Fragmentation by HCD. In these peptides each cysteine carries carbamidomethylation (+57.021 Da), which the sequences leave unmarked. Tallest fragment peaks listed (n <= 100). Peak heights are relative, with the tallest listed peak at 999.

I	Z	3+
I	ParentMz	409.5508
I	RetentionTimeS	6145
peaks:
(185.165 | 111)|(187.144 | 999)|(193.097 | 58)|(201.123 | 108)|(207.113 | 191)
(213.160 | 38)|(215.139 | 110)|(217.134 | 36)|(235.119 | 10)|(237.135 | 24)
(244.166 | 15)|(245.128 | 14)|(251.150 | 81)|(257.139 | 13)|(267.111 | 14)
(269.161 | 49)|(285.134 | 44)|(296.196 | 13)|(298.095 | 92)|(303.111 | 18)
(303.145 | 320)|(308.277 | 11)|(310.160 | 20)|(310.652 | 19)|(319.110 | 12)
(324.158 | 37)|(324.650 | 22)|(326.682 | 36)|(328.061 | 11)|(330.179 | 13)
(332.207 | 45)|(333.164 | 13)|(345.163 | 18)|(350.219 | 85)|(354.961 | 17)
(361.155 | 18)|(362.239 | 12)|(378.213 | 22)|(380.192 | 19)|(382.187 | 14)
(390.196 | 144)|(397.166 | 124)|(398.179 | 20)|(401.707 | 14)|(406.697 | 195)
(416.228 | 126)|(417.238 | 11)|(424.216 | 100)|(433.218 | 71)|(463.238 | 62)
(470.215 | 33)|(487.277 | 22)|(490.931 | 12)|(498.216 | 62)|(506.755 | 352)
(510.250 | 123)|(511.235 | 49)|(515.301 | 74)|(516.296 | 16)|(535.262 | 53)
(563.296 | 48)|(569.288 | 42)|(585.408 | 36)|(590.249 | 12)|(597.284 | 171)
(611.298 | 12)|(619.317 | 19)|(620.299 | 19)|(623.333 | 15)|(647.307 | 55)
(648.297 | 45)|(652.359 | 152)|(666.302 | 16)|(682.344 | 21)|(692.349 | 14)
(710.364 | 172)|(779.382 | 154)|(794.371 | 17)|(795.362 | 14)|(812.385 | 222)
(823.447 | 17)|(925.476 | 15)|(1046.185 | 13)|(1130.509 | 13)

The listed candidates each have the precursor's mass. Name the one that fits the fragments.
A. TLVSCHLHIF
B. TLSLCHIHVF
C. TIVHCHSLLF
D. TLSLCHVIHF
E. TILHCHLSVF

D fits best. Totals of matched b and y ions: 4 for A, 10 for B, 4 for C, 12 for D and 3 for E.

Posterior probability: 99%
Peak labels: 303.145 y2 +HF | 416.228 y3 +I | 515.301 y4 +V | 652.359 y5 +H | 326.682 y5++ | 812.385 y6 +C | 406.697 y6++ | 925.476 y7 +L | 463.238 y7++ | 506.755 y8++ +S | 563.296 y9++ +L | 215.139 b2 +TL | 285.134 y2-H2O | 187.144 a2 | 185.165 internal VI-CO | 201.123 internal LS | 213.160 internal VI | 237.135 internal HV | 251.150 internal IH | 298.095 internal CH | 350.219 internal HVI | 361.155 internal SLC | 397.166 internal CHV | 487.277 internal HVIH | 498.216 internal SLCH | 510.250 internal LCHV